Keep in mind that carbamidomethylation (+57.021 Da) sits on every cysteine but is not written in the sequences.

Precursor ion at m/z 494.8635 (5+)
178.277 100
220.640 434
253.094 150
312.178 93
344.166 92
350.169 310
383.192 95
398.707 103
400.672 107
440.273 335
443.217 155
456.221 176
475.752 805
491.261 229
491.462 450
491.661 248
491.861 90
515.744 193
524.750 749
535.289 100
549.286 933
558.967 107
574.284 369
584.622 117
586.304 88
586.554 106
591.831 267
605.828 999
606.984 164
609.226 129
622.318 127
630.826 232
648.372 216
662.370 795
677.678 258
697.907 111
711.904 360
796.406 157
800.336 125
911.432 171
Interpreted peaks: b9++ = 605.828 | b8++ = 549.286 | b7++ = 475.752 | b10++ = 662.370 | y9++ = 524.750 | prec-NH3^5 = 491.462 | y3++ = 220.640 | y10++ = 574.284 | b11++ = 711.904 | y3 = 440.273 | y9+++ = 350.169 | b17+++ = 677.678 | prec-NH3^5 iso1 = 491.661 | y11++ = 630.826 | prec-H2O^5 = 491.261 | y9-H2O++ = 515.744 | y8++ = 456.221 | y8 = 911.432 | b15+++ = 606.984 | y7 = 796.406 | internal HD = 253.094 | y11-NH3++ = 622.318 | b13+++ = 558.967 | y7++ = 398.707 | y10+++ = 383.192 | prec-NH3^5 iso2 = 491.861
Peptide call: RRWQPPEFLLVHDSGPDHRK
Probability: 0.90
Mods: none; Monoisotopic mass: 2469.2778 Da; Bonds covered: 9 of 19; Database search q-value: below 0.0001; Neutral mass: 2469.281 Da; Residues whose order the peaks leave open: R1-E7, S14-G15, P16-D17, H18-K20

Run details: The study's record names Homo sapiens and Mus musculus. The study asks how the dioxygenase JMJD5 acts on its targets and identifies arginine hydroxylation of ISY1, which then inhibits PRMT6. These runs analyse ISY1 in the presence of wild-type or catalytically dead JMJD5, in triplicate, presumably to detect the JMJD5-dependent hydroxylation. Sample conditions: genotype: JMJD5 catalytically dead mutant. enzyme=trypsin. Measured on Orbitrap Fusion Lumos (HCD).